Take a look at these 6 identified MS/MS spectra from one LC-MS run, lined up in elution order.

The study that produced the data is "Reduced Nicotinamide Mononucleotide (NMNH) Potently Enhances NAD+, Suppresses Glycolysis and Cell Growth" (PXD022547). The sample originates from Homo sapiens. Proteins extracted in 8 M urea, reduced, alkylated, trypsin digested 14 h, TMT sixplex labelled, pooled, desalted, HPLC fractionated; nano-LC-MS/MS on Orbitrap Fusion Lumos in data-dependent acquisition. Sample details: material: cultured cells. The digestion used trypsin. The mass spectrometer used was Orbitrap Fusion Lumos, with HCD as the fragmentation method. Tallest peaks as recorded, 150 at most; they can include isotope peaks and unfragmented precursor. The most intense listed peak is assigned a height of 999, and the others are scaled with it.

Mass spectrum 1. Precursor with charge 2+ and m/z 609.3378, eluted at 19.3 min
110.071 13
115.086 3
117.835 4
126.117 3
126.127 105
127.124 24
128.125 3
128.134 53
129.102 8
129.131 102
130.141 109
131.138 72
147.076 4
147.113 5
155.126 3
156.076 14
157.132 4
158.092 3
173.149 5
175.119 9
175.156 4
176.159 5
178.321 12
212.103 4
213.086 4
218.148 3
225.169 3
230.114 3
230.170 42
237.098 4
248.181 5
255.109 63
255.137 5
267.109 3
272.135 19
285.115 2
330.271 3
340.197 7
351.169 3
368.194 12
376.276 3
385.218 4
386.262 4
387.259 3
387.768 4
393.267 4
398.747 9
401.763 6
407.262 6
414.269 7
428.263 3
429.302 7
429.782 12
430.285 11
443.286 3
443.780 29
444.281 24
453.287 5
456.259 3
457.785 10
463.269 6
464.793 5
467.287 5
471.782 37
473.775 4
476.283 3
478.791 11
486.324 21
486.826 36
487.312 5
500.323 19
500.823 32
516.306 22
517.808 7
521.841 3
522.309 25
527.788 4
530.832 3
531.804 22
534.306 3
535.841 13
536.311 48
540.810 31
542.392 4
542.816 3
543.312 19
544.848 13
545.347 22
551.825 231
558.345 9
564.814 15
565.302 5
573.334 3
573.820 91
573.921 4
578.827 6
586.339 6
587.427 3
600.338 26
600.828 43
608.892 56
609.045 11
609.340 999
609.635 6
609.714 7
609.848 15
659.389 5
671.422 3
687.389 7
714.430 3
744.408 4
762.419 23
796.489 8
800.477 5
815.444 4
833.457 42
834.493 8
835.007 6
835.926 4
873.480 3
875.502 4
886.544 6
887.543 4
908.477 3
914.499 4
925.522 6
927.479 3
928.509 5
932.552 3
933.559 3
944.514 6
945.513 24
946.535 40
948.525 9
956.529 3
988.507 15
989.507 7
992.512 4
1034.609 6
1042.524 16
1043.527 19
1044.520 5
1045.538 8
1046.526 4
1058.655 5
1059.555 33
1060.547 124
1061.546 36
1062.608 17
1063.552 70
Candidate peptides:
- DRIAK[+229.1629]EEGA, probability 99%
Cleavages seen: 8 of 8
Protein: Large ribosomal subunit protein uL3 (RPL3, P39023)
Taxon: Homo sapiens
Annotated peaks: 147.08: y_2; 762.42: y_5; 833.46: y_6; 946.54: y_7; 473.78: y_7^2; 551.83: y_8^2; 272.14: b_2; 385.22: b_3; 456.26: b_4; 407.26: b_5^2; 471.78: b_6^2; 564.81: b_8^2; 744.41: y_5-H2O; 815.44: y_6-H2O; 542.82: y_8-H2O^2; 543.31: y_8-NH3^2; 255.11: b_2-NH3; 368.19: b_3-NH3; 796.49: b_5-NH3; 398.75: b_5-NH3^2; 925.52: b_6-NH3; 463.27: b_6-NH3^2; 527.79: b_7-NH3^2; 428.26: a_4; 600.34: precursor-H2O^2; 600.83: precursor-NH3^2; 609.34: precursor^2; 558.35: internal AK[+229.1629]E; 687.39: internal AK[+229.1629]EE; 230.17: cleaved tag; 126.12: reporter; 126.13: reporter; 127.12: reporter; 128.13: reporter; 128.13: reporter; 129.13: reporter; 130.14: reporter; 131.14: reporter; 609.85: precursor^2 M+1

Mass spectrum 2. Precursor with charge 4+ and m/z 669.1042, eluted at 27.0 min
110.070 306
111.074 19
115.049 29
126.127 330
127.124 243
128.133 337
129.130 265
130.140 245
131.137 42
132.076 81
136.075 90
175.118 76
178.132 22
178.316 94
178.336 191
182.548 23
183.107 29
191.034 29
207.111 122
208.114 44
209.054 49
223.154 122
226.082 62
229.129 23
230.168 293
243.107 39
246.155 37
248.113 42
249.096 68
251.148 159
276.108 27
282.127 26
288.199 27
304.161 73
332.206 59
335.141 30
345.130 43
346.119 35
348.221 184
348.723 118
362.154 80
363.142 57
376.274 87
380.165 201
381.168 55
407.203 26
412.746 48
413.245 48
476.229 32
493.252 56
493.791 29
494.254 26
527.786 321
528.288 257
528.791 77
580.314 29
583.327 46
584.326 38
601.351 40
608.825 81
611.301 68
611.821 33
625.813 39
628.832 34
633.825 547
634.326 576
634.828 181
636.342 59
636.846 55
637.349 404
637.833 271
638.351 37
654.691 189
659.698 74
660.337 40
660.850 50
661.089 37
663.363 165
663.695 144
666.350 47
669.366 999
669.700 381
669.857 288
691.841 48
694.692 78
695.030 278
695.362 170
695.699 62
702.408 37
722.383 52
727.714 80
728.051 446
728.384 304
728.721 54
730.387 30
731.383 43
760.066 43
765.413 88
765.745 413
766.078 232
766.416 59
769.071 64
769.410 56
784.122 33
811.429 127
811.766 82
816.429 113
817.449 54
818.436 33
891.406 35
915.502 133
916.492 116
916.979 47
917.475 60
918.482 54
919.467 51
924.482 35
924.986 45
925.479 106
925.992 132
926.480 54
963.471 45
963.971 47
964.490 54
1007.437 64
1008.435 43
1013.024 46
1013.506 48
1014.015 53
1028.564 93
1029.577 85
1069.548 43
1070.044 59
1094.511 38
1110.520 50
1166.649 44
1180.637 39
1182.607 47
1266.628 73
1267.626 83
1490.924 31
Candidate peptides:
- NQHLVSQQK[+229.1629]DPDTEEYRK[+229.1629], probability 99%
Cleavages seen: 11 of 17
Protein: Nucleoprotein TPR (TPR, P12270)
Taxon: Homo sapiens
Annotated peaks: 376.27: y_1; 178.13: y_2^3; 348.22: y_3^2; 412.75: y_4^2; 527.79: y_6^2; 633.83: y_8^2; 580.31: y_10^3; 694.69: y_13^3; 727.71: y_14^3; 765.41: y_15^3; 243.11: b_2; 380.17: b_3; 493.25: b_4; 924.99: y_11-H2O^2; 925.48: y_11-NH3^2; 226.08: b_2-NH3; 362.15: b_3-H2O; 363.14: b_3-NH3; 601.35: internal QK[+229.1629]D; 110.07: imm H; 136.08: imm Y; 230.17: cleaved tag; 126.13: reporter; 127.12: reporter; 128.13: reporter; 129.13: reporter; 130.14: reporter; 131.14: reporter; 111.07: imm H M+1; 348.72: y_3^2 M+1; 381.17: b_3 M+1; 413.25: y_4^2 M+1; 494.25: b_4 M+1; 528.29: y_6^2 M+1; 528.79: y_6^2 M+2; 634.33: y_8^2 M+1; 634.83: y_8^2 M+2

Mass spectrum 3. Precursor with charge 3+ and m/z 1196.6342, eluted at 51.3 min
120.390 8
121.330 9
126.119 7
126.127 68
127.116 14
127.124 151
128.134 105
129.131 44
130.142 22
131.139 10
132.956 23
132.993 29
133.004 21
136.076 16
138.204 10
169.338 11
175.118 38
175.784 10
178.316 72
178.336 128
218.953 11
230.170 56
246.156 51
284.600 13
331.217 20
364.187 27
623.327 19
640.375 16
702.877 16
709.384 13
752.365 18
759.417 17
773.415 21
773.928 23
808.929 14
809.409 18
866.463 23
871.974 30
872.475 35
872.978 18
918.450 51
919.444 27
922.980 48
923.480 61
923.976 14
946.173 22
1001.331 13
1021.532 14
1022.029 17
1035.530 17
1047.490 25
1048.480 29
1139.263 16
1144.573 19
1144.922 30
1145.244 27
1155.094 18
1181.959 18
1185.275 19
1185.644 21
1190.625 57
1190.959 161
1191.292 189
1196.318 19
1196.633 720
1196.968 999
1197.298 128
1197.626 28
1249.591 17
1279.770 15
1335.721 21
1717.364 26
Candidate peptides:
- [+229.1629]-TYEEGLK[+229.1629]HEANNPQLK[+229.1629]EGLQNMEAR at M+1, probability 98%
Cleavages seen: 13 of 24
Protein: Stress-induced-phosphoprotein 1 (STIP1, P31948)
Taxon: Homo sapiens
Annotated peaks: 175.12: y_1; 246.16: y_2; 918.45: y_8; 1047.49: y_9; 702.88: y_10^2; 759.42: y_11^2; 871.97: y_13^2; 1021.53: y_16^2; 331.22: b_1; 623.33: b_3; 752.37: b_4; 640.38: b_7^2; 773.42: b_9^2; 808.93: b_10^2; 922.98: b_12^2; 1035.53: b_14^2; 1190.63: precursor-NH3^3; 136.08: imm Y; 230.17: cleaved tag; 126.12: reporter; 126.13: reporter; 127.12: reporter; 128.13: reporter; 129.13: reporter; 130.14: reporter; 131.14: reporter; 872.48: y_13^2 M+1; 872.98: y_13^2 M+2; 923.48: b_12^2 M+1; 923.98: b_12^2 M+2; 1022.03: y_16^2 M+1; 1190.96: precursor-NH3^3 M+1; 1191.29: precursor-NH3^3 M+2

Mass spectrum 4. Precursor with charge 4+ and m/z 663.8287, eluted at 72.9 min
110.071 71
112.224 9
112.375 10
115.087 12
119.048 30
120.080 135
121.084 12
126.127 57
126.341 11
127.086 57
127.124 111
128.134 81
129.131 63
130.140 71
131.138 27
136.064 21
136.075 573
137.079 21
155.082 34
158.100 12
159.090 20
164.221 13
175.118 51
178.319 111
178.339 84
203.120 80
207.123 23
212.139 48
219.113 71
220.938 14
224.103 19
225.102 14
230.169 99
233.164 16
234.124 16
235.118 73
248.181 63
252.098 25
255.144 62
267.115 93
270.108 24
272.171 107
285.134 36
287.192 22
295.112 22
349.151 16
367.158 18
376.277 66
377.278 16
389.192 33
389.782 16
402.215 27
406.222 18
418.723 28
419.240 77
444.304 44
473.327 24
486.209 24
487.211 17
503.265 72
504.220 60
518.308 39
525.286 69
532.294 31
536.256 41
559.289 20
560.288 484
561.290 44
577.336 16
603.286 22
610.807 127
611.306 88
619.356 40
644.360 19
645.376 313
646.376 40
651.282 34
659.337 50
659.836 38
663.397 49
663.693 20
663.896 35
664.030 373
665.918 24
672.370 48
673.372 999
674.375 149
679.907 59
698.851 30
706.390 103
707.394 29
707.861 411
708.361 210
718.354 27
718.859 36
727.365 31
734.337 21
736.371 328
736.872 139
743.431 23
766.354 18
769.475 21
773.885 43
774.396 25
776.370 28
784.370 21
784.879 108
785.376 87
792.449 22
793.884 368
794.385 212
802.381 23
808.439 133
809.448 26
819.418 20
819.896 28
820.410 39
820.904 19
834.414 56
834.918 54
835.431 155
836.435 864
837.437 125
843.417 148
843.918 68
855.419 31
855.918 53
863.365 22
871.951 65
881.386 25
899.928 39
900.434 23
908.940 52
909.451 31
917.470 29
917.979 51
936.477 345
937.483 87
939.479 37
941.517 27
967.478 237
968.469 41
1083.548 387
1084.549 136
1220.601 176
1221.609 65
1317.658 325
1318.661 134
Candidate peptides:
- [+229.1629]-GSEGLYMVN[+0.9840]GPPHFTESTVFPR, probability 90%
Cleavages seen: 20 of 21
Protein: Eukaryotic translation initiation factor 2A (EIF2A, Q9BY44)
Taxon: Homo sapiens
Annotated peaks: 175.12: y_1; 272.17: y_2; 419.24: y_3; 518.31: y_4; 619.36: y_5; 706.39: y_6; 835.43: y_7; 936.48: y_8; 1083.55: y_9; 1220.60: y_10; 610.81: y_10^2; 1317.66: y_11; 659.34: y_11^2; 707.86: y_12^2; 736.37: y_13^2; 793.88: y_14^2; 843.42: y_15^2; 908.94: y_16^2; 287.19: b_1; 503.27: b_3; 560.29: b_4; 673.37: b_5; 836.44: b_6; 967.48: b_7; 255.14: y_2-NH3; 402.22: y_3-NH3; 698.85: y_12-H2O^2; 727.37: y_13-H2O^2; 784.88: y_14-H2O^2; 834.41: y_15-H2O^2; 899.93: y_16-H2O^2; 776.37: b_13-H2O^2; 532.29: a_4; 645.38: a_5; 808.44: a_6; 939.48: a_7; 127.09: internal GP-CO; 155.08: internal GP; 207.12: internal PH-CO; 235.12: internal PH; 267.12: internal YM-CO; 270.11: internal N[+0.9840]GP; 285.13: internal HF; 295.11: internal YM; 367.16: internal N[+0.9840]GPP; 389.19: internal GPPH; 110.07: imm H; 120.08: imm F; 136.08: imm Y; 230.17: cleaved tag; 126.13: reporter; 127.12: reporter; 128.13: reporter; 129.13: reporter; 130.14: reporter; 131.14: reporter; 121.08: imm F M+1; 137.08: imm Y M+1; 561.29: b_4 M+1; 611.31: y_10^2 M+1; 646.38: a_5 M+1; 659.84: y_11^2 M+1; 674.38: b_5 M+1; 707.39: y_6 M+1; 708.36: y_12^2 M+1; 736.87: y_13^2 M+1; 785.38: y_14-H2O^2 M+1; 794.39: y_14^2 M+1; 809.45: a_6 M+1; 834.92: y_15-H2O^2 M+1; 837.44: b_6 M+1; 843.92: y_15^2 M+1; 900.43: y_16-H2O^2 M+1; 937.48: y_8 M+1; 1084.55: y_9 M+1; 1221.61: y_10 M+1; 1318.66: y_11 M+1

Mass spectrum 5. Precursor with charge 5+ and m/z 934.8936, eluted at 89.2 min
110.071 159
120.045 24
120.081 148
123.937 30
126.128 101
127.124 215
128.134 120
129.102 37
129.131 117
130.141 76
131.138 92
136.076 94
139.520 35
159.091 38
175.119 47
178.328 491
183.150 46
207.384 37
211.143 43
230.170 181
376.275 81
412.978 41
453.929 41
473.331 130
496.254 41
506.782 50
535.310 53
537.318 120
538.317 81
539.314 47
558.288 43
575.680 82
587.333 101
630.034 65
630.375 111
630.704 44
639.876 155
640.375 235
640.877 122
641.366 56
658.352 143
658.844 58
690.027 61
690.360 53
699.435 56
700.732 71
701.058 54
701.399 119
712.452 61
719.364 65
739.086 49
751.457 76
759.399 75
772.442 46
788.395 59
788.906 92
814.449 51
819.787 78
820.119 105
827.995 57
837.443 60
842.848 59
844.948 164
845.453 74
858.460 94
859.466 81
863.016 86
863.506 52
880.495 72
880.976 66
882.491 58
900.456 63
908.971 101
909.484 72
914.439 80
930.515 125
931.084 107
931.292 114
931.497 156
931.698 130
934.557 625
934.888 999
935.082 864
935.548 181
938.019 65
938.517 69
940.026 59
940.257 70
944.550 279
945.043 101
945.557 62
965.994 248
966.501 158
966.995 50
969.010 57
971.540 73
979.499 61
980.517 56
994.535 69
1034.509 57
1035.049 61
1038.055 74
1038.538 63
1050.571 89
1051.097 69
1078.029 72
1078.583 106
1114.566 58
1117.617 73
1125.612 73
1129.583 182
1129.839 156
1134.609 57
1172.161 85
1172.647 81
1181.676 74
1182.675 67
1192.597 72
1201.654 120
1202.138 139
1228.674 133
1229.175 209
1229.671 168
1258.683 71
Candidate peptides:
- [+229.1629]-NSGVPDDIFK[+229.1629]LDDLSVLDLSHNQLTEC[+57.0215]PRELENAK[+229.1629] at M+1, probability 90%
Cleavages seen: 13 of 34
Protein: Protein flightless-1 homolog (FLII, Q13045)
Taxon: Homo sapiens
Annotated peaks: 376.28: y_1; 788.40: y_11^2; 844.95: y_12^2; 908.97: y_13^2; 965.99: y_14^2; 1034.51: y_15^2; 690.03: y_15^3; 1078.03: y_16^2; 587.33: b_4; 914.44: b_7; 880.50: b_12^2; 994.54: b_14^2; 1038.06: b_15^2; 1201.65: b_18^2; 900.46: y_13-NH3^2; 814.45: b_11-NH3^2; 1078.58: b_16-H2O^2; 931.08: precursor-H2O^5; 931.29: precursor-NH3^5; 701.40: internal K[+229.1629]LDD; 110.07: imm H; 120.08: imm F; 230.17: cleaved tag; 126.13: reporter; 127.12: reporter; 128.13: reporter; 129.13: reporter; 130.14: reporter; 131.14: reporter; 690.36: y_15^3 M+1; 845.45: y_12^2 M+1; 931.50: precursor-NH3^5 M+1; 931.70: precursor-NH3^5 M+2; 966.50: y_14^2 M+1; 967.00: y_14^2 M+2

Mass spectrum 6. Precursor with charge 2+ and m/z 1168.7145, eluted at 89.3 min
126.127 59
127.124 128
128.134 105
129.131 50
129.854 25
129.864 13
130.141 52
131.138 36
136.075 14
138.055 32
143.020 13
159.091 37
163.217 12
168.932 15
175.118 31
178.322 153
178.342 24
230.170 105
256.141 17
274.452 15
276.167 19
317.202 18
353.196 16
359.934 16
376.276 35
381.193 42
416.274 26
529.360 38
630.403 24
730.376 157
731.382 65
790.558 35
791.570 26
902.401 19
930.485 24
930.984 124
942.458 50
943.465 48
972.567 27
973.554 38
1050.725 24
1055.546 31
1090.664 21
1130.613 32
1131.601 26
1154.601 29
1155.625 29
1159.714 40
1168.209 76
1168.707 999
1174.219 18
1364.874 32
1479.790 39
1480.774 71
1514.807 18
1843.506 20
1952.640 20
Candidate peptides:
- [+229.1629]-SVLTGGLDALEFIGK[+229.1629]K[+229.1629] at M+1, probability 99%
Cleavages seen: 8 of 15
Protein: Protein NOXP20 (FAM114A1, Q8IWE2)
Taxon: Homo sapiens
Annotated peaks: 376.28: y_1; 790.56: y_3; 1050.73: y_5; 317.20: b_1; 416.27: b_2; 529.36: b_3; 630.40: b_4; 972.57: b_8; 1159.71: precursor-NH3^2; 230.17: cleaved tag; 126.13: reporter; 127.12: reporter; 128.13: reporter; 129.13: reporter; 130.14: reporter; 131.14: reporter